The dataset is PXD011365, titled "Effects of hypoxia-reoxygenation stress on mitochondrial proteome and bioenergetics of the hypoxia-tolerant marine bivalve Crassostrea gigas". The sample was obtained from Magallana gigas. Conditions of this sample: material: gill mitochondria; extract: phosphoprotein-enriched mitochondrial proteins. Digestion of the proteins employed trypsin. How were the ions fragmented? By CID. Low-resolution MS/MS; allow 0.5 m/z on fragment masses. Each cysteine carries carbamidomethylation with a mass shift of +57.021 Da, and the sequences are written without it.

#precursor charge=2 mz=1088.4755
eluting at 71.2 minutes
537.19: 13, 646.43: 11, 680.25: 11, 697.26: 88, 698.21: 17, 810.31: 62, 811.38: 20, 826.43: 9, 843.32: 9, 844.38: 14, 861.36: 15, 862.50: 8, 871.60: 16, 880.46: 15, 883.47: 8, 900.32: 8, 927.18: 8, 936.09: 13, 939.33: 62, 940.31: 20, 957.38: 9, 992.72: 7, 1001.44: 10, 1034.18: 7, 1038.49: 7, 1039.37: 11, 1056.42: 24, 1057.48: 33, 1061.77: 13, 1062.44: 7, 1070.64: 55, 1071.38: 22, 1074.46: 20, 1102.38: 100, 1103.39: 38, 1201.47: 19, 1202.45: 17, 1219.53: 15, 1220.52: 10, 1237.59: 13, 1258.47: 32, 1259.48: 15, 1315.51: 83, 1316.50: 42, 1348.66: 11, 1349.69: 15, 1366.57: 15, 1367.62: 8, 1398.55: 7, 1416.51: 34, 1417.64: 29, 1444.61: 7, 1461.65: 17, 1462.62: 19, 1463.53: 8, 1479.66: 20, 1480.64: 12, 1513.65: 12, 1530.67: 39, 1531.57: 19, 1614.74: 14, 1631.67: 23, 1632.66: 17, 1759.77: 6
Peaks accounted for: 537.19 (y4), 680.25 (y5-NH3), 697.26 (y5), 698.21 (y5+i), 810.31 (y6), 811.38 (y6+i), 843.32 (b8-H2O), 844.38 (b8-NH3), 861.36 (b8), 862.50 (b8+i), 880.46 (y15²⁺), 900.32 (b9-H2O), 939.33 (y7), 940.31 (y7+i), 957.38 (b10-H2O), 1001.44 (y17²⁺), 1056.42 (b11-H2O), 1074.46 (b11), 1102.38 (y8), 1103.39 (y8+i), 1201.47 (y9), 1202.45 (y9+i), 1219.53 (b12-H2O), 1237.59 (b12), 1258.47 (y10), 1259.48 (y10+i), 1315.51 (y11), 1316.50 (y11+i), 1366.57 (b13), 1367.62 (b13+i), 1398.55 (y12-H2O), 1416.51 (y12), 1417.64 (y12+i), 1461.65 (b14-H2O), 1462.62 (b14-NH3), 1463.53 (b14-NH3+i), 1479.66 (b14), 1480.64 (b14+i), 1530.67 (y13), 1531.57 (y13+i), 1631.67 (y14), 1632.66 (y14+i), 1759.77 (y15)
Likeliest peptide: SSLEQTNTGGVYEICCTEK, probability 0.99
Modifications: only the fixed ones
Formula: C88H142N24O36S2
Theoretical neutral mass: 2174.9460 Da
Precursor error: -4.4 ppm
Matched intensity: 79%
Bond coverage: 13 of 18
Observed mass: 2174.936 Da
Residues whose order the peaks leave open: L3-E4, C16-K19